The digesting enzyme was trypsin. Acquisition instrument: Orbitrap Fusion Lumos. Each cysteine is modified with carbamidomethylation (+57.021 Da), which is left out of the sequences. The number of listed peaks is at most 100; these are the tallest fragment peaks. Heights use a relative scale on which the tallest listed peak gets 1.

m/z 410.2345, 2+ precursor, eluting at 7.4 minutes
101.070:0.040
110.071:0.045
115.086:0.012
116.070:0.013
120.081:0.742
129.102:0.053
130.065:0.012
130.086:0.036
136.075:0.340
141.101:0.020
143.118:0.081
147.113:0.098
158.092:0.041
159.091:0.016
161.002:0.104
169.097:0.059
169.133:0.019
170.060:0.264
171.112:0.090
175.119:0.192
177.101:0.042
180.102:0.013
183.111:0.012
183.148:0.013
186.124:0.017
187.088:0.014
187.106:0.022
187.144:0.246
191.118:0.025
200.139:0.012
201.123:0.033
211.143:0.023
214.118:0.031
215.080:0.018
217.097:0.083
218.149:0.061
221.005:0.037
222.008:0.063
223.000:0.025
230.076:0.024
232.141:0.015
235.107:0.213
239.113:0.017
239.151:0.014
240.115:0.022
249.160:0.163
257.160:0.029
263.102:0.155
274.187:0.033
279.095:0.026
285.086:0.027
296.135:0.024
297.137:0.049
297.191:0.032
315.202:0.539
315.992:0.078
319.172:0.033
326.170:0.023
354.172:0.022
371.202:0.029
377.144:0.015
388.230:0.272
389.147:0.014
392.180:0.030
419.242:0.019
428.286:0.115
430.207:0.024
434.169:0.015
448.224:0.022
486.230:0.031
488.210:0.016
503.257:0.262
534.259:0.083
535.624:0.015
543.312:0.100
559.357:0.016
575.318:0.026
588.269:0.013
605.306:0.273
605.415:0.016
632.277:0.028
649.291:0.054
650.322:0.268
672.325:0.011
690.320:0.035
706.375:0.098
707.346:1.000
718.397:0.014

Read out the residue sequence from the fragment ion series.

The precursor appears at m/z 410.2345 with charge 2+; its neutral mass is 818.454 Da.

Take water plus a proton (19.018) as the start and read the y series from the C-terminus:
y1 147.113: +128.095 = K
y2 218.149: +71.036 = A
y3 315.202: +97.053 = P
y4 428.286: +113.084 = L/I
y5 543.312: +115.026 = D
y6 706.375: +163.063 = Y
The gap from the last y ion to the whole peptide (MH+) is 113.09, which corresponds to L/I

Assigned peptide LYDLPAK, theoretical mass 818.454 Da. Caveat: nothing in these steps tells L from I.

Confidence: firm
Annotated peaks:
y1: 147.11
y2: 218.15
y3: 315.20
y4: 428.29
y5: 543.31
y6: 706.38
b3: 392.18
y1-H2O: 129.10
y1-NH3: 130.09
y2-H2O: 200.14
y2-NH3: 201.12
y3-H2O: 297.19
a2: 249.16
internal DLP: 326.17
immonium Y: 136.08